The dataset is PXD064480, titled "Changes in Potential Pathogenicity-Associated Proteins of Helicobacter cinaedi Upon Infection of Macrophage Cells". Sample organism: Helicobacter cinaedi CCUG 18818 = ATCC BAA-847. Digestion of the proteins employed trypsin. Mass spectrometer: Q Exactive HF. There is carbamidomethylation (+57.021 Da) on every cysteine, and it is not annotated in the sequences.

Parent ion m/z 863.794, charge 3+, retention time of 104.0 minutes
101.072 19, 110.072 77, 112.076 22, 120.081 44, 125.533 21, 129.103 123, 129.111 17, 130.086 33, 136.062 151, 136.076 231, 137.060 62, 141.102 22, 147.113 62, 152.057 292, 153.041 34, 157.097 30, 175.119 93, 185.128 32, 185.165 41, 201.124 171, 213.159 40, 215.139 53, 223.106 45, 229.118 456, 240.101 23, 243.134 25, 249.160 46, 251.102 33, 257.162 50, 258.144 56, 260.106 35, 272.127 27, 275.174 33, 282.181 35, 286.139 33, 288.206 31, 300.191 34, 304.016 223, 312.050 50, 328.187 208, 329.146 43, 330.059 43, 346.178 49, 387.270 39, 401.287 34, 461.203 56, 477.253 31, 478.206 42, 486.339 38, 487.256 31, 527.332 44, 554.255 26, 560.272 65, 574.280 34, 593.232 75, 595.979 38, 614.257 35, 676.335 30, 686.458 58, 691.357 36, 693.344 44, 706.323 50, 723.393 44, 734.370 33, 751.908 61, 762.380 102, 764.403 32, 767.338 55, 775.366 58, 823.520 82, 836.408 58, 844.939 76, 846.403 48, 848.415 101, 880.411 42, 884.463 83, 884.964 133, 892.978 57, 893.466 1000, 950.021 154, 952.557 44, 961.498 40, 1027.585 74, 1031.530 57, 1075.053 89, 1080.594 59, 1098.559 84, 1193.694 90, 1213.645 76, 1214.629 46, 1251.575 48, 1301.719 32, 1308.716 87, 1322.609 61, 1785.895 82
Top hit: VEVISYIPGEGHN(deam)LQEHSIVLVR (98%)
Mods: deamidation on N13
Chemical formula: C116H185N31O36
Matched intensity: 53%
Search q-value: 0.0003
Organism: Helicobacter cinaedi
Peak assignments: 101.07: imm. Q, 110.07: imm. H, 136.08: imm. Y, 175.12: y1, 185.17: int. VI-CO, 201.12: a2, 213.16: int. VI, 223.11: int. SY-CO, 229.12: b2, 251.10: int. SY, 257.16: y2-NH3, 300.19: a3, 328.19: b3, 387.27: y3, 478.21: int. PGEGH, 486.34: y4, 593.23: int. PGEGHN(deam), 686.46: y6, 691.36: b6, 723.39: y12(2+), 751.91: y13(2+), 823.52: y7, 844.94: y15(2+), 884.46: y16-H2O(2+), 884.96: y16-NH3(2+), 893.47: y16(2+), 950.02: y17(2+), 952.56: y8, 1031.53: y18(2+), 1075.05: y19(2+), 1193.69: y10, 1308.72: y11, 1785.90: y16